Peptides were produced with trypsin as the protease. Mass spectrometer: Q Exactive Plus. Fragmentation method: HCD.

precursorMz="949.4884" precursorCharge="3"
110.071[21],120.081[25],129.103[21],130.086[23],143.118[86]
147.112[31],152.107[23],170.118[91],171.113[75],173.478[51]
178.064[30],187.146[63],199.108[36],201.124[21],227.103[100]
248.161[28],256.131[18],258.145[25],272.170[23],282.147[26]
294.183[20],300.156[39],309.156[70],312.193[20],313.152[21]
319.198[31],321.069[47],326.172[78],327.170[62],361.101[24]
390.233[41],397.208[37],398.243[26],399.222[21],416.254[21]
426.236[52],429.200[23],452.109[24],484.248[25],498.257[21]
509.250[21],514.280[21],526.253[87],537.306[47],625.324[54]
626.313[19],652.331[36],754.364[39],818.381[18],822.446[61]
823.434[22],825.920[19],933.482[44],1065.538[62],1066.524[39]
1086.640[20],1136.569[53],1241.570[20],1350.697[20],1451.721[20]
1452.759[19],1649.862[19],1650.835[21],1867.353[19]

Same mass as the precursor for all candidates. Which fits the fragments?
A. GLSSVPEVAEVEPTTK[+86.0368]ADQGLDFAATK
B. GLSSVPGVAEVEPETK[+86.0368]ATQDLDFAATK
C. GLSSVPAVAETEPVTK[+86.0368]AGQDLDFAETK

A

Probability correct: 90%
Peaks accounted for: 120.08 immonium F | 129.10 y1-H2O | 130.09 y1-NH3 | 143.12 a2 | 147.11 y1 | 171.11 b2 | 248.16 y2 | 258.15 b3 | 282.15 int. EVA-H2O | 300.16 int. EVA | 319.20 y3 | 326.17 int. VPE | 327.17 b4-H2O | 390.23 y4 | 397.21 int. PEVA | 399.22 int. VAEV | 426.24 b5-H2O | 429.20 int. EVAE | 526.25 int. PEVAE | 537.31 y5 | 625.32 int. PEVAEV | 652.33 y6 | 822.45 y8 | 933.48 y9-NH3 | 1065.54 y10 | 1136.57 y11 | 1350.70 y12 | 1451.72 y13 | 1649.86 y15